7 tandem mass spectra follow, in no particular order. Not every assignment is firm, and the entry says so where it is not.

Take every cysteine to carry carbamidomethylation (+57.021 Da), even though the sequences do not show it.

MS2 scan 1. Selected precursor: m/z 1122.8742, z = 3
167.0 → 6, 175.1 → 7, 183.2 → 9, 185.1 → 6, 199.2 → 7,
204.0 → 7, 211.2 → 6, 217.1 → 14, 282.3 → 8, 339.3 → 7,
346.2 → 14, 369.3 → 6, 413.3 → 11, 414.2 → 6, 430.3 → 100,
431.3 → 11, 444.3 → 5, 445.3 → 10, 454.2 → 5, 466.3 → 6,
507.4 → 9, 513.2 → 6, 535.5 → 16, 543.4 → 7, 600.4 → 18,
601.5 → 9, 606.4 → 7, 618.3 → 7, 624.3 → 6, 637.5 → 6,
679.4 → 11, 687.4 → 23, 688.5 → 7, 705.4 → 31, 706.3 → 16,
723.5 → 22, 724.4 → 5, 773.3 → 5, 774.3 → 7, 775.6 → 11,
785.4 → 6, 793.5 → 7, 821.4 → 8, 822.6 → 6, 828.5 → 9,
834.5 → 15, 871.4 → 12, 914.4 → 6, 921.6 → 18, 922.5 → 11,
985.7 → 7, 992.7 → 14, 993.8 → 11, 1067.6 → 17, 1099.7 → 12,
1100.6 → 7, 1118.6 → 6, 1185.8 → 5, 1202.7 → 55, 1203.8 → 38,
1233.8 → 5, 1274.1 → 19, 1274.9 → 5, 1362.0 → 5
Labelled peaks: no assignments
ID: unknown

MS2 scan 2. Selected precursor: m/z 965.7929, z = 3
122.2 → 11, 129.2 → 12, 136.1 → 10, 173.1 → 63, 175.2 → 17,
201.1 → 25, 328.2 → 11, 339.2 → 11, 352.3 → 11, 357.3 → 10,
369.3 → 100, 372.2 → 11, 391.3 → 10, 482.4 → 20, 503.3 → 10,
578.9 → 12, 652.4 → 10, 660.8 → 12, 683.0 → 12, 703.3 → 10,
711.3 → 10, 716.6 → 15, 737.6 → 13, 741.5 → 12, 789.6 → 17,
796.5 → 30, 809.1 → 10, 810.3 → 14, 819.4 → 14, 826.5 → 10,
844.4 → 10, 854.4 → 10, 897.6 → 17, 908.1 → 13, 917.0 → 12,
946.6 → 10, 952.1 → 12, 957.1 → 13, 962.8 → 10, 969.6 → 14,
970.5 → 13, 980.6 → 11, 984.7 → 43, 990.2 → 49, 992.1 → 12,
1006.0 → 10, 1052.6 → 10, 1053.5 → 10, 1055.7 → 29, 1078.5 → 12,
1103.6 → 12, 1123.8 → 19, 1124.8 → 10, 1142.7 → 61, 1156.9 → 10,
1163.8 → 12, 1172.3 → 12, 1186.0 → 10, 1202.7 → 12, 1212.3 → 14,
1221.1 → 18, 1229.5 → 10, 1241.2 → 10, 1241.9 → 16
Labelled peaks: {"175.2": "y1 +R", "369.3": "y3 +PP", "482.4": "y4 +I", "796.5": "y7 +SNI", "897.6": "y8 +T", "984.7": "y9 +S", "1055.7": "y10 +A", "1142.7": "y11 +S", "1241.9": "y12 +V", "990.2": "y20²⁺", "660.8": "y20³⁺", "1221.1": "y24²⁺", "201.1": "b2 +TV", "352.3": "y3-NH3", "357.3": "b4-H3PO4", "652.4": "b7-H3PO4", "173.1": "a2"}
ID: TVSS[+79.9663]PPTS[+79.9663]PRPGSAATVSASTSNIIPPR (prob. 0.65); TVS[+79.9663]SPPTS[+79.9663]PRPGSAATVSASTSNIIPPR (prob. 0.20); TVSS[+79.9663]PPTSPRPGS[+79.9663]AATVSASTSNIIPPR (prob. 0.05)

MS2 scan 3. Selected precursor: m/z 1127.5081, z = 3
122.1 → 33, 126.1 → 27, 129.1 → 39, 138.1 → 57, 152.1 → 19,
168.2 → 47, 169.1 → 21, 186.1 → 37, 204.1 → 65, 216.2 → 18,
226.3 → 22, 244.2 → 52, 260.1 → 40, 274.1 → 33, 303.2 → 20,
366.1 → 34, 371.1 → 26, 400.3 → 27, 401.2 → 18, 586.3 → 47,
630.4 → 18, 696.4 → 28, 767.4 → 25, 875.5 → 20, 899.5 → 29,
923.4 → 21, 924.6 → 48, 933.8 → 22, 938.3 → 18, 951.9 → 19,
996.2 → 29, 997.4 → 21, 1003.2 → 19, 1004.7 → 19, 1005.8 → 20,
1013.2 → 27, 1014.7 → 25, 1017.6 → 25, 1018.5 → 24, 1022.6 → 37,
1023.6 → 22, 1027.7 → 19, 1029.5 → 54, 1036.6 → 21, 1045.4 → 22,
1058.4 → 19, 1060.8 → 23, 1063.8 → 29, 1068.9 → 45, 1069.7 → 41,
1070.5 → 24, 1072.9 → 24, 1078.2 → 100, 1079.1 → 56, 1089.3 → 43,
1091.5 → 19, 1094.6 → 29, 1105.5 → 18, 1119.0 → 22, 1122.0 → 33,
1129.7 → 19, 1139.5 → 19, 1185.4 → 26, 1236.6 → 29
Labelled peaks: no assignments
ID: none found

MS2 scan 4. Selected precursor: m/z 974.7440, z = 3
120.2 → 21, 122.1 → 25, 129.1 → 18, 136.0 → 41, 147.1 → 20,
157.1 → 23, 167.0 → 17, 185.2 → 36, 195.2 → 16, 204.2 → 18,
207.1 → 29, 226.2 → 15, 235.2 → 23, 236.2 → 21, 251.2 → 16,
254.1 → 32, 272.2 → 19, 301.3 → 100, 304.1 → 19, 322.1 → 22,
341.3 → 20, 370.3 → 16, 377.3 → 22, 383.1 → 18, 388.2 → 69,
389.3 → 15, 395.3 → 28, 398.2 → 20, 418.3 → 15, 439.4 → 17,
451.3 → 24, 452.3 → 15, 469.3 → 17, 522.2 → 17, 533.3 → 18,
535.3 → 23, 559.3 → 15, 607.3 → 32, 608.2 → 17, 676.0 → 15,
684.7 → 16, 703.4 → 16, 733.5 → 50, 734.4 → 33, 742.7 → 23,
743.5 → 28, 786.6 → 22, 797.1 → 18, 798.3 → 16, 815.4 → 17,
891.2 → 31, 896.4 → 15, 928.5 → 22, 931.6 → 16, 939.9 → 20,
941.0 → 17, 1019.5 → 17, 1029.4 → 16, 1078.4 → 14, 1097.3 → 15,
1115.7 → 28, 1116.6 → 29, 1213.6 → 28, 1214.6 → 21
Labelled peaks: {"147.1": "y1 +K", "204.2": "y2 +G", "301.3": "y3 +P", "388.2": "y4 +S", "535.3": "y5 +F", "733.5": "y7 +PT", "1029.4": "y9 +ES[+79.9663]", "1116.6": "y10 +S", "1213.6": "y11 +P", "607.3": "y11²⁺", "786.6": "y15²⁺", "939.9": "y18²⁺ +PPL", "235.2": "b2 +AY", "322.1": "b3 +S", "703.4": "b6 +YFA", "129.1": "y1-H2O", "370.3": "y4-H2O", "1115.7": "y11-H3PO4", "1097.3": "y22-H3PO4²⁺", "207.1": "a2", "891.2": "y18-H3PO4²⁺ or y17²⁺", "120.2": "imm. F", "136.0": "imm. Y", "389.3": "y4 13C", "1214.6": "y11 13C"}
ID: AYSYFASSS[+79.9663]PPLSPSSPSES[+79.9663]PTFSPGK (prob. 0.50); AYSYFAS[+79.9663]SSPPLSPSSPSES[+79.9663]PTFSPGK (prob. 0.15); AYSYFASS[+79.9663]SPPLSPSSPSES[+79.9663]PTFSPGK (prob. 0.15); AYSYFASSSPPLS[+79.9663]PSSPSES[+79.9663]PTFSPGK (prob. 0.05)

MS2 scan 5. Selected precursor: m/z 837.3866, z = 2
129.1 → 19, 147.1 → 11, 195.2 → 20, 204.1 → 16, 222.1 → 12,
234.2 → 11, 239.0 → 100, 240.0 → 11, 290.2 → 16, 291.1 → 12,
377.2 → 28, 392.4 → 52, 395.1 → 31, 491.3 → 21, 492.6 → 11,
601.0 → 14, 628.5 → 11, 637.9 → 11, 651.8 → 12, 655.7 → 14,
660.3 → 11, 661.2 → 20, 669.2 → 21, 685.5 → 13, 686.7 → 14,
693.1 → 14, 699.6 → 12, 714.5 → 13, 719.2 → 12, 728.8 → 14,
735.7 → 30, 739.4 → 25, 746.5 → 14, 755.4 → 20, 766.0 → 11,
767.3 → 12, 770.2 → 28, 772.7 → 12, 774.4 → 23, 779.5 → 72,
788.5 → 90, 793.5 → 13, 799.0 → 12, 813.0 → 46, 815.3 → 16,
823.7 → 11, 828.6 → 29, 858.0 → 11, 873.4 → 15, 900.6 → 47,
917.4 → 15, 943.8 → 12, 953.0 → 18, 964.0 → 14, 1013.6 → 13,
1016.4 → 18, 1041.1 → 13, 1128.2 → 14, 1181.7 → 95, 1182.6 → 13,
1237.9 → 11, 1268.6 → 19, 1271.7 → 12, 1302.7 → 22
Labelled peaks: {"147.1": "y1 +K", "234.2": "y2 +S", "392.4": "y4 +TG", "491.3": "y5 +V", "628.5": "y6 +H", "685.5": "y7 +G", "900.6": "y9 +SQ", "1013.6": "y10 +L", "1181.7": "y12 +PA", "1268.6": "y13 +S", "239.0": "b2 +TH", "661.2": "b6", "774.4": "b7 +L", "129.1": "y1-H2O", "395.1": "b4-H3PO4", "746.5": "a7", "788.5": "prec-H3PO4²⁺", "828.6": "prec-H2O²⁺", "1182.6": "y12 13C"}
ID: THS[+79.9663]SPALSQGHVTGSK (prob. 0.65); THSS[+79.9663]PALSQGHVTGSK (prob. 0.30)

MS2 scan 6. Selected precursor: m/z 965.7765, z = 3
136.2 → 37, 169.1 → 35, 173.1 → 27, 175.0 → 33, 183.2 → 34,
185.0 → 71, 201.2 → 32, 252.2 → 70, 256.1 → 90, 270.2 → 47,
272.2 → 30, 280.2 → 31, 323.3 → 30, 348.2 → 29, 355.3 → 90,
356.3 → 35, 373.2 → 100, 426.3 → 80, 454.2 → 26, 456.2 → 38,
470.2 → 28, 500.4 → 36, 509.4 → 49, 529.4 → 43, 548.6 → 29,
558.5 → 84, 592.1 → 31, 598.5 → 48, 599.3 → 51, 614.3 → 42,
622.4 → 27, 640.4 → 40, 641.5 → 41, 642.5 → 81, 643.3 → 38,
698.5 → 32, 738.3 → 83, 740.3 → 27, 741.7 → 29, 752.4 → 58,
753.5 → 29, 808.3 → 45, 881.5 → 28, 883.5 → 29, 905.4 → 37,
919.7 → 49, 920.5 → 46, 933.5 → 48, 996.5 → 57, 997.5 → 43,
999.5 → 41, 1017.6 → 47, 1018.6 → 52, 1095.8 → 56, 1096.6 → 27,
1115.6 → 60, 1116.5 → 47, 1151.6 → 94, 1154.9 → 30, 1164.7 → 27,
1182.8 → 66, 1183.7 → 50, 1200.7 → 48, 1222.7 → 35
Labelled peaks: {"175.0": "y1 +R", "373.2": "y3 +PT", "641.5": "y5 +ST[+79.9663]", "738.3": "y6 +P", "905.4": "y7 +S[+79.9663]", "1018.6": "y8 +L", "1115.6": "y9 +P", "529.4": "b6", "642.5": "b7 +L", "881.5": "b10 +PAA", "1095.8": "b12 +DV", "548.6": "b12²⁺", "1182.8": "b13 +S", "1017.6": "y9-H3PO4", "454.2": "b5-H2O", "1164.7": "b13-H2O", "183.2": "a2", "270.2": "a3", "640.4": "b14²⁺ or y6-H3PO4", "996.5": "b21²⁺ or b11", "933.5": "prec-H3PO4³⁺", "643.3": "b7 13C", "1096.6": "b12 13C", "1116.5": "y9 13C", "1183.7": "b13 13C"}
ID: LPSSSGLPAADVSPATAEEPLS[+79.9663]PST[+79.9663]PTR (prob. 0.80); LPSSSGLPAADVSPATAEEPLS[+79.9663]PS[+79.9663]TPTR (prob. 0.10); LPSSSGLPAADVSPATAEEPLS[+79.9663]PSTPT[+79.9663]R (prob. 0.05)

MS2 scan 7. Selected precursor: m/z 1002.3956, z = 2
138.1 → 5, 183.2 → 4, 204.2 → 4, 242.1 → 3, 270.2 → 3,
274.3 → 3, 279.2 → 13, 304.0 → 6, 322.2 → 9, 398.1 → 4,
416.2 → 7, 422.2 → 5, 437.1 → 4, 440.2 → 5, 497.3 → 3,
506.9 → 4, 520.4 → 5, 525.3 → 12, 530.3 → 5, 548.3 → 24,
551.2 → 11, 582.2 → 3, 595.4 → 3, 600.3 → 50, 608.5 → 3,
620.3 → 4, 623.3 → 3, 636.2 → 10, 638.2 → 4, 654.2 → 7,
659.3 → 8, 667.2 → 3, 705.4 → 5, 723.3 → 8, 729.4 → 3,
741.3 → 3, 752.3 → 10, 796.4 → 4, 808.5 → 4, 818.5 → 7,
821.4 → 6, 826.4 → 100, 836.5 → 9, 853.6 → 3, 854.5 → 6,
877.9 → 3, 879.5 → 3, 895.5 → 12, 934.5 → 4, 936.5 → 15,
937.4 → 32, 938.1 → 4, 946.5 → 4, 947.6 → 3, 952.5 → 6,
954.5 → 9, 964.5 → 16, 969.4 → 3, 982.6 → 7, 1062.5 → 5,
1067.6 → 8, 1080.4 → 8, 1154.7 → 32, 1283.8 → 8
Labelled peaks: {"279.2": "y2 +PY", "416.2": "y3 +H", "600.3": "y5 +PS", "729.4": "y6 +E", "826.4": "y7 +P", "954.5": "y8 +Q", "1067.6": "y9 +L", "1154.7": "y10 +S", "1283.8": "y11 +E", "937.4": "b7", "808.5": "y7-H2O", "936.5": "y8-H2O", "525.3": "y9-H2O²⁺", "183.2": "b2-H3PO4", "270.2": "b3-H3PO4", "437.1": "b4-H3PO4", "623.3": "b5-H3PO4", "752.3": "b6-H3PO4", "952.5": "b8-H3PO4", "1080.4": "b9-H3PO4"}
ID: LS[+79.9663]SS[+79.9663]WESLQPEPSHPY (prob. 0.55); LSS[+79.9663]S[+79.9663]WESLQPEPSHPY (prob. 0.40); LS[+79.9663]S[+79.9663]SWESLQPEPSHPY (prob. 0.05)

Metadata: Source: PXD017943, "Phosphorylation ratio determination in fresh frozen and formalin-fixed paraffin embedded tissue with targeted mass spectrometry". The sample material stems from Homo sapiens. The data come from Orbitrap Fusion Lumos. Expect fragment mass errors of up to 0.5 m/z.